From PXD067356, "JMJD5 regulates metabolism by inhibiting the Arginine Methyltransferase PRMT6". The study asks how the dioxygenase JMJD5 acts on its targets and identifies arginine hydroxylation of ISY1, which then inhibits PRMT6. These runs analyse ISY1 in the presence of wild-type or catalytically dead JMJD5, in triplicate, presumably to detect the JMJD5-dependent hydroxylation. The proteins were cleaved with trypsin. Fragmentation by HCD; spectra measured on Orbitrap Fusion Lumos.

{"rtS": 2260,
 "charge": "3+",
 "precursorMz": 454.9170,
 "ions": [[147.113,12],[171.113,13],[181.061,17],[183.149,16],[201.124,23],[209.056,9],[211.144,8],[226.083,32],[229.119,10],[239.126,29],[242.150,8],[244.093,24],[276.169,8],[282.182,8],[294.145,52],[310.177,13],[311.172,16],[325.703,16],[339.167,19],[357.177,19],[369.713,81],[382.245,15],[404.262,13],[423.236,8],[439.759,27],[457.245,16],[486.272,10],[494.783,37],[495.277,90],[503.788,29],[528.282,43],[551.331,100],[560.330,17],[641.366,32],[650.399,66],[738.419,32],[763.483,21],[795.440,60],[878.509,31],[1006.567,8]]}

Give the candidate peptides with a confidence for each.
ENIQDLVFRTK
Confidence in the match: 0.99
Also possible: none

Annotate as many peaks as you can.
551.33 = y4 | 495.28 = y8-NH3++ | 650.40 = y5 | 494.78 = y8-H2O++ | 226.08 = b2-H2O | 878.51 = y7 | 503.79 = y8++ | 439.76 = y7++ | 244.09 = b2 | 201.12 = internal DL-CO | 763.48 = y6 | 339.17 = b3-H2O | 357.18 = b3 | 560.33 = y9++ | 325.70 = y5++ | 382.25 = y6++ | 404.26 = y3 | 147.11 = y1 | 229.12 = internal DL | 276.17 = y4++ | 1006.57 = y8 | 242.15 = internal IQ
Probable co-eluting peptide: LGPLAFYK/2 at m/z 454.77, with 171.11 = b2 | 310.18 = y2 | 457.25 = y3 | 528.28 = y4 | 641.37 = y5 | 738.42 = y6 | 795.44 = y7